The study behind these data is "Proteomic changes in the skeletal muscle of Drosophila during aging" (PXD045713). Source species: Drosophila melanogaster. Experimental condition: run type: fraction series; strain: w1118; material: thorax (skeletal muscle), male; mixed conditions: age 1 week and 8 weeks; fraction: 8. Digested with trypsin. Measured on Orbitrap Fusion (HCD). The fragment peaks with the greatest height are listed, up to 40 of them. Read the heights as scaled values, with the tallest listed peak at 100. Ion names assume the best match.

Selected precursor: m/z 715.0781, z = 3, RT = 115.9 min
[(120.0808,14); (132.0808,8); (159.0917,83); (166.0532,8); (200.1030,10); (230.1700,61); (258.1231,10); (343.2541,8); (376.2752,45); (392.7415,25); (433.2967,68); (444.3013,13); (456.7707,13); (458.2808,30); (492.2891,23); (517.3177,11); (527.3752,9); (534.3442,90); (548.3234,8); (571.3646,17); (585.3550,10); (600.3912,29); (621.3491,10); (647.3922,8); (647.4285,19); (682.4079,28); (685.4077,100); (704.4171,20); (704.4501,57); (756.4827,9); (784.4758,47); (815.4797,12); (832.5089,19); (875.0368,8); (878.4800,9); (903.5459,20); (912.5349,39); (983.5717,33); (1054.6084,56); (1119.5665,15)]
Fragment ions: {"376.2752": "y1 +K[+229.1629]", "433.2967": "y2 +G", "534.3442": "y3 +T", "647.4285": "y4 +I", "704.4501": "y5 +G", "832.5089": "y6 +Q", "903.5459": "y7 +A", "343.2541": "b1 +[+229.1629]-L", "458.2808": "b2 +D", "571.3646": "b3 +L", "685.4077": "b4 +N", "784.4758": "b5 +V", "912.5349": "b6 +Q", "983.5717": "b7 +A", "1054.6084": "b8 +A", "517.3177": "y3-NH3", "815.4797": "y6-NH3", "756.4827": "a5", "200.1030": "int QA", "258.1231": "int AW", "159.0917": "imm(W)", "230.1700": "intact tag"}
Ranking:
#1 [+229.1629]-LDLNVQAAWAQGITGK[+229.1629], confident, 99%
Mods: a TMT 6/10/11-plex tag on the N-terminus and a TMT 6/10/11-plex tag on K16
Formula: C91[13C]8H161N23[15N]2O27
Calculated monoisotopic mass: 2142.2203 Da
Intensity explained: 77%
Protein: Neuroendocrine convertase 2 (amon, Q9VBC7)
Position in protein: 173-188
Organism: Drosophila melanogaster
Stretches of unproven order: none